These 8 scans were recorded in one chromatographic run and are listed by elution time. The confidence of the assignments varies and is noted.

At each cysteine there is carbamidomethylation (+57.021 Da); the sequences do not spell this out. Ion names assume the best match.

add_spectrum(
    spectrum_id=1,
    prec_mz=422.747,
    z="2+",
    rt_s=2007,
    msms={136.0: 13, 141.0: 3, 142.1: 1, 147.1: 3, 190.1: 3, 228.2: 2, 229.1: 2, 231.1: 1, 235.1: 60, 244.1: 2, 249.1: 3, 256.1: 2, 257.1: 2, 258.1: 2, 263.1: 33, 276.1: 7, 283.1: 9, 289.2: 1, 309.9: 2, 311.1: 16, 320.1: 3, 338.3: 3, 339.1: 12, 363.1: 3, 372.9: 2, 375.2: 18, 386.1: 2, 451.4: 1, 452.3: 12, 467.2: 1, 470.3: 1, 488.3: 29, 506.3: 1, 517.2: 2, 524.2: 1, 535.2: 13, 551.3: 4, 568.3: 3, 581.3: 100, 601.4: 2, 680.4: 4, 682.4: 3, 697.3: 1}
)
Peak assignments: 147.1 y1 | 276.1 y2 | 339.1 b4-H2O | 375.2 y3 | 452.3 b5-H2O | 488.3 y4 | 551.3 b6-H2O | 680.4 b7-H2O
Matches:
1) EGAVIVEK [90%]

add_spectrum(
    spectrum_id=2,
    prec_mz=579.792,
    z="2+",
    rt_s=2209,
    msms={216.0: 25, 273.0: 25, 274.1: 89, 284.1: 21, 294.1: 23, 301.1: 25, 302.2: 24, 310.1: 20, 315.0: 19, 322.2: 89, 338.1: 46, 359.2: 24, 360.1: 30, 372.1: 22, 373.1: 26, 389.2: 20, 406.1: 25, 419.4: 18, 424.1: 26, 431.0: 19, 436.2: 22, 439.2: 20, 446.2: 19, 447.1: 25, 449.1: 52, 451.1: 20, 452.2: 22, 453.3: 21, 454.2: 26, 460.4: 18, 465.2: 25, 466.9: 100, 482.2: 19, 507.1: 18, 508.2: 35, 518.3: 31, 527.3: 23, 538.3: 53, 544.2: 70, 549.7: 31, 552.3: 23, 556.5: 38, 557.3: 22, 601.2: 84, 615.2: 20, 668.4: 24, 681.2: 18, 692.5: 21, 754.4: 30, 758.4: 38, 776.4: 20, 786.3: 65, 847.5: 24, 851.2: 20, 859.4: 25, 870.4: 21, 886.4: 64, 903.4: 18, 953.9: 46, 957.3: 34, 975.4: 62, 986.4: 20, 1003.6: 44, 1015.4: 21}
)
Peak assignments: 274.1 b2 | 301.1 y6++ | 359.2 y3 | 373.1 b3 | 544.2 y5 | 601.2 y6 | 615.2 b6 | 786.3 y8 | 859.4 a9
Matches:
1) LCVANGGQSPR [45%]

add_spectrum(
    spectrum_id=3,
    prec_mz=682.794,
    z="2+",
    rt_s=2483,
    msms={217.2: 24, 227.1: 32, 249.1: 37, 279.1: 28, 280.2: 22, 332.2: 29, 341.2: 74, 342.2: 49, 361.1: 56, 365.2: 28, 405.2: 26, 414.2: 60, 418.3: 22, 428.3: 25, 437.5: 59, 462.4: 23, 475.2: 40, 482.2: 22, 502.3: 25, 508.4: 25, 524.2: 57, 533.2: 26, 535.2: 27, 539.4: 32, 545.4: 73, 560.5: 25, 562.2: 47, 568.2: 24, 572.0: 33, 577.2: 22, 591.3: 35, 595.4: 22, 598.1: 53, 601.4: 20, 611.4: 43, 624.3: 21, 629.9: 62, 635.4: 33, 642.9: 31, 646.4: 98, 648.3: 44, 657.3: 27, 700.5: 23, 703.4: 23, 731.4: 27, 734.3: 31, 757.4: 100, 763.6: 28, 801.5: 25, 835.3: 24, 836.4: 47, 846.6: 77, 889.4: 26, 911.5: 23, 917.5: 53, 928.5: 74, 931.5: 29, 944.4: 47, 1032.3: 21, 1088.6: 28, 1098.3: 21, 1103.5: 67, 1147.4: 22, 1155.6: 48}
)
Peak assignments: 545.4 y5 | 731.4 y7 | 846.6 y8 | 917.5 y9 | 1032.3 y10 | 1103.5 y11
Matches:
1) TCADADADAEVAR [85%]

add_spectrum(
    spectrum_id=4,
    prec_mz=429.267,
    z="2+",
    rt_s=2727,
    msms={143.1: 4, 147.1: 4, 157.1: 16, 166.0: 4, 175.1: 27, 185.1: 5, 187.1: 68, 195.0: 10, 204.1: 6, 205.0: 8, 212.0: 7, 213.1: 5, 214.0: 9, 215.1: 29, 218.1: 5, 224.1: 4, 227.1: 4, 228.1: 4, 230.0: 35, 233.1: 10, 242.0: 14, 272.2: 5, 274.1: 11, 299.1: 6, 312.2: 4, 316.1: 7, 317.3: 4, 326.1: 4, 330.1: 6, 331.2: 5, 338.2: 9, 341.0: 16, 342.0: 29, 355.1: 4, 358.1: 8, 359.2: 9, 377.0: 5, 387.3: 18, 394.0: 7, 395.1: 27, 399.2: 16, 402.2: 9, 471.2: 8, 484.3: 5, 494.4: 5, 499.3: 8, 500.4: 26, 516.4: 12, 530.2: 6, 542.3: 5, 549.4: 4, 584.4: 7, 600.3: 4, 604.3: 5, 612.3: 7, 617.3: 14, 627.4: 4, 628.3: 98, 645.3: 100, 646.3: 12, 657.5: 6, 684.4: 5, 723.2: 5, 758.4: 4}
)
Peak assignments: 157.1 y1-H2O | 175.1 y1 | 212.0 b2-H2O | 230.0 b2 | 274.1 y2 | 330.1 a3 | 341.0 b3-NH3 | 358.1 b3 | 387.3 y3 | 471.2 b4 | 500.4 y4 | 584.4 b5 | 628.3 y5
Matches:
1) TQQILVR [85%]

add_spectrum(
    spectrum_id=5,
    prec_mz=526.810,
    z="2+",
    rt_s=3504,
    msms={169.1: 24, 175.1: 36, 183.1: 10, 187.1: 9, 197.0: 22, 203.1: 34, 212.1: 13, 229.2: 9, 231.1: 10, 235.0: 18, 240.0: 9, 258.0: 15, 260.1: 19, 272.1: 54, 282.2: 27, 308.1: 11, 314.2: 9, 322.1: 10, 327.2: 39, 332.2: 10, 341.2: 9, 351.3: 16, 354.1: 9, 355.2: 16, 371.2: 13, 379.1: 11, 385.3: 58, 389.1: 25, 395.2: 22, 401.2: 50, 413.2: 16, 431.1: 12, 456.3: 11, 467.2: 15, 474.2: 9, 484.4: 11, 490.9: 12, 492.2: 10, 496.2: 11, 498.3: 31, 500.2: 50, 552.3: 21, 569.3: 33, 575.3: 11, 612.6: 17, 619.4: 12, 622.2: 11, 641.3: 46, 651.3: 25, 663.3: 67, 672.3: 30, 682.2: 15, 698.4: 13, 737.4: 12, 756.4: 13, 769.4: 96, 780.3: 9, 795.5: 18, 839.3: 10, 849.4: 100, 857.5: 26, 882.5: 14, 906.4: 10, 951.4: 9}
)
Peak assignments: 240.0 b2-H2O | 258.0 b2 | 260.1 y2 | 354.1 b3-NH3 | 371.2 b3 | 379.1 y3-H2O | 467.2 b4-NH3 | 484.4 b4 | 498.3 y4 | 552.3 y5-NH3 | 569.3 y5 | 682.2 y6 | 795.5 y7 | 906.4 b8
Matches:
1) QELLATHIK [90%]

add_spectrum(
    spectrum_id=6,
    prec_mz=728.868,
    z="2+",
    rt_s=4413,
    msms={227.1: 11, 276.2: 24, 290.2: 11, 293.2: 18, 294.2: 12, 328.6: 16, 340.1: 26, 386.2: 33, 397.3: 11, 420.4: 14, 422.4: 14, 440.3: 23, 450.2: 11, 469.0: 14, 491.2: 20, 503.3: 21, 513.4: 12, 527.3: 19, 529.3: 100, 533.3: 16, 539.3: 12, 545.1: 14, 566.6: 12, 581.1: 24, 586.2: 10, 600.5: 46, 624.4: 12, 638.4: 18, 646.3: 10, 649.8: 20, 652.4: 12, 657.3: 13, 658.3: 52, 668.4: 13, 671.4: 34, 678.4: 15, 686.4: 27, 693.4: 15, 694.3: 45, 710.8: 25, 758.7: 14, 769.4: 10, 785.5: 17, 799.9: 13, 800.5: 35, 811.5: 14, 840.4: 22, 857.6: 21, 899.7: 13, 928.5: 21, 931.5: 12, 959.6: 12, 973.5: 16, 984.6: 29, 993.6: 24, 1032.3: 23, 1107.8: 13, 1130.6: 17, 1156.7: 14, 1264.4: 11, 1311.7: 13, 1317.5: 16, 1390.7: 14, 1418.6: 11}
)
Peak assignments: no assignments
Matches: not identified

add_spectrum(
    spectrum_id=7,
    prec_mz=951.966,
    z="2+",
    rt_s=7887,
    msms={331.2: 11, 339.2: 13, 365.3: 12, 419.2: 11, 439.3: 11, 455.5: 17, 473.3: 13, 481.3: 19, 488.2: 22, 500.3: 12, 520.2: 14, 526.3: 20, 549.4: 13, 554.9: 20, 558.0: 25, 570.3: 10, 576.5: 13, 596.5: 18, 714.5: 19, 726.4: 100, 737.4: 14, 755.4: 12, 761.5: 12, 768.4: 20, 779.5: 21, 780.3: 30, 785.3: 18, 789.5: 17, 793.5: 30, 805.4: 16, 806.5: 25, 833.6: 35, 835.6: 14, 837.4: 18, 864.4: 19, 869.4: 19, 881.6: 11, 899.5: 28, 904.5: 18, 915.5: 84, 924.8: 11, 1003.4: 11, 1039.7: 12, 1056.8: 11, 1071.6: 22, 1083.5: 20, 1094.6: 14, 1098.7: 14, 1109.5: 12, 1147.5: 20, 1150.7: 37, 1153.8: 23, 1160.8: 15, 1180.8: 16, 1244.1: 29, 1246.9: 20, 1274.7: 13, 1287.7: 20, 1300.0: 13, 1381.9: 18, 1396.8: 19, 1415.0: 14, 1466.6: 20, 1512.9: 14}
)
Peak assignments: no assignments
Matches: not identified

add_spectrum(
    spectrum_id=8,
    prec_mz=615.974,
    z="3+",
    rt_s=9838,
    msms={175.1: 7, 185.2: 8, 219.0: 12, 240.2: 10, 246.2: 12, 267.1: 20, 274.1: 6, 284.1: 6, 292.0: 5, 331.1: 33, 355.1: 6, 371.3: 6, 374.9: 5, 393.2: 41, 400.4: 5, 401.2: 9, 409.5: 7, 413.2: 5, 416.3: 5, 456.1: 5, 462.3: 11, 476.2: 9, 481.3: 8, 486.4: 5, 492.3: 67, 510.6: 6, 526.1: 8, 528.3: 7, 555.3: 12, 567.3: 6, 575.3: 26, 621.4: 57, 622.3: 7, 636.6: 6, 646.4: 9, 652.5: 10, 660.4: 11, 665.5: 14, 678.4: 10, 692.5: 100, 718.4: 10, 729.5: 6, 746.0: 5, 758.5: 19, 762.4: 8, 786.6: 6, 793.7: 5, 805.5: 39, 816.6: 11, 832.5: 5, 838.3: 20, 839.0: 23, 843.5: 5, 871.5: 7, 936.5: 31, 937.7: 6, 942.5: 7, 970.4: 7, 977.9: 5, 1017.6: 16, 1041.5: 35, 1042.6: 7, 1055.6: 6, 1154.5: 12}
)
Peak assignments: no assignments
Matches: none found

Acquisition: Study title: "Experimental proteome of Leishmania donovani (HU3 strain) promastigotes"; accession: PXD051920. Sample species: Leishmania donovani. Experimental condition: strain: HU3; material: promastigote cells; time: mid-logarithmic growth phase; medium: RPMI with 10% fetal bovine serum and hemin. The sample was digested using trypsin. Which instrument? LTQ Orbitrap Velos. The fragment scans are low resolution (about ±0.5 m/z).